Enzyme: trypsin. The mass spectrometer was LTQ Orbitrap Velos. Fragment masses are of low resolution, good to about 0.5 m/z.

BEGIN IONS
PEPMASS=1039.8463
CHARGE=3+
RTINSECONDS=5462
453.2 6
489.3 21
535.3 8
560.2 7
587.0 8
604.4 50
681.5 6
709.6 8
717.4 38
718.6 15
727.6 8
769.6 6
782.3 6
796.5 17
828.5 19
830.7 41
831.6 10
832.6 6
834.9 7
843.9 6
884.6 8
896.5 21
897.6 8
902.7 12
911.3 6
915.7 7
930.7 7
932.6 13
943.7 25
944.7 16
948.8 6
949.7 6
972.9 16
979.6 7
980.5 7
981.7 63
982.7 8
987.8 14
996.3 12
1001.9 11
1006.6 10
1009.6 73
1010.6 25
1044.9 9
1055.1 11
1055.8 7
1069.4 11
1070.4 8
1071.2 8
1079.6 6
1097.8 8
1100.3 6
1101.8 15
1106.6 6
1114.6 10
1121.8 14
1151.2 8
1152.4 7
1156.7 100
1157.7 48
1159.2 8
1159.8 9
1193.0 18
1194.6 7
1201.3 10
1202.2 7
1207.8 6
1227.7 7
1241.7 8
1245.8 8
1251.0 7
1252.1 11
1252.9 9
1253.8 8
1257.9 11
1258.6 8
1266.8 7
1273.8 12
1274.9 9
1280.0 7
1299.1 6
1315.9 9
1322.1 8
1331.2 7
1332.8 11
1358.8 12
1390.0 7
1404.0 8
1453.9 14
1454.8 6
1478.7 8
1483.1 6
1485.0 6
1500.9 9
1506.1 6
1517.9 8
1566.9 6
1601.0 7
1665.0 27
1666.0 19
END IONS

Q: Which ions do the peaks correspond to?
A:
y4	489.3
y5	604.4
y6	717.4
y6 M+1	718.6
b12^2+	727.6
y7	830.7
y7 M+1	831.6
b7	896.5
b7 M+1	897.6
y8	943.7
y8 M+1	944.7
y17^2+	981.7
b8	1009.6
b8 M+1	1010.6
b17^2+	1044.9
y18^2+	1055.1
b9	1156.7
b9 M+1	1157.7
y10	1159.8
b20^2+	1201.3
b21^2+ or y21-H2O^2+	1257.9
y21^2+	1266.8
y11	1273.8
y11 M+1	1274.9
y22^2+	1331.2
b12	1453.9
b12 M+1	1454.8
y13	1517.9
b13	1601.0
y14	1665.0
y14 M+1	1666.0

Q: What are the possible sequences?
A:
1. NVDKEFYLFPTVFDENESLLLDDNIK (99%)